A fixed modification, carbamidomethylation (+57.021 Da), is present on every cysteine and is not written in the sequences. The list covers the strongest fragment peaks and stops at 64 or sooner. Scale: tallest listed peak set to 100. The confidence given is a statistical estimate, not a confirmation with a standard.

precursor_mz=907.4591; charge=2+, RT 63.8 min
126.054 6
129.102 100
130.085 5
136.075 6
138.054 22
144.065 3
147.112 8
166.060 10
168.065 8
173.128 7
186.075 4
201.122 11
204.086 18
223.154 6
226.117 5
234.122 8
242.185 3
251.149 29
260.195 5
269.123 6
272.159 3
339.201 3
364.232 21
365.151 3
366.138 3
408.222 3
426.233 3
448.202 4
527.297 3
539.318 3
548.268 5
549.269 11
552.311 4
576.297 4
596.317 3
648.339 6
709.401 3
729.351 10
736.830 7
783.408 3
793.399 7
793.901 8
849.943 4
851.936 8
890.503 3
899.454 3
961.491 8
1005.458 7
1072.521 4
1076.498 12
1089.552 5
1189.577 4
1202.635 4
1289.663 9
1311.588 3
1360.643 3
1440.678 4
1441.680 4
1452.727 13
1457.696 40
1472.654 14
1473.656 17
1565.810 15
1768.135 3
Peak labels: [(147.112, "y1 +K"), (260.195, "y2 +L"), (549.269, "y4 +CE"), (1005.458, "y8"), (1076.498, "y9 +A"), (1189.577, "y10 +L"), (1360.643, "y12 +GN"), (1457.696, "y13 +P"), (729.351, "y13++"), (793.399, "y14++ +K"), (849.943, "y15++ +L"), (576.297, "b11++"), (129.102, "y1-H2O"), (130.085, "y1-NH3"), (242.185, "y2-H2O"), (1440.678, "y13-NH3"), (339.201, "b3-H2O"), (890.503, "b9-H2O"), (201.122, "a2"), (269.123, "int. PGN"), (552.311, "int. PGNLAV"), (793.901, "y14++ M+1"), (1441.680, "y13-NH3 M+1")]
Ranked matches:
  DLKPGNLAVNENCELK: secure, 99%
Molecular formula: C76H128N22O27S
Explained intensity: 46%
Source protein: mitogen-activated protein kinase (zgc:171775, A0A671U8S3)
Residues: 156-171
Observed mass: 1812.904 Da
Order not fixed by the main ion series: G5-N6, V9-E11, C13-E14

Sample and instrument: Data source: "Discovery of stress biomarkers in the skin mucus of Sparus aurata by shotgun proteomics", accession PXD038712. Sample source (organism): Sparus aurata. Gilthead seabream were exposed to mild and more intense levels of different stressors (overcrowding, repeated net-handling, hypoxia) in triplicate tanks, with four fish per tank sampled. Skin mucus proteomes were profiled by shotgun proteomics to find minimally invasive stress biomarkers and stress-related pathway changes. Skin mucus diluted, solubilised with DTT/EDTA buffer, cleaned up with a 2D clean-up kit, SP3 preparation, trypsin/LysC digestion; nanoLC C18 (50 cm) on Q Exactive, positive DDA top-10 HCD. Sample conditions: material: skin mucus; treatment: hypoxia. Protease used: trypsin. The experiment used Q Exactive as its mass spectrometer.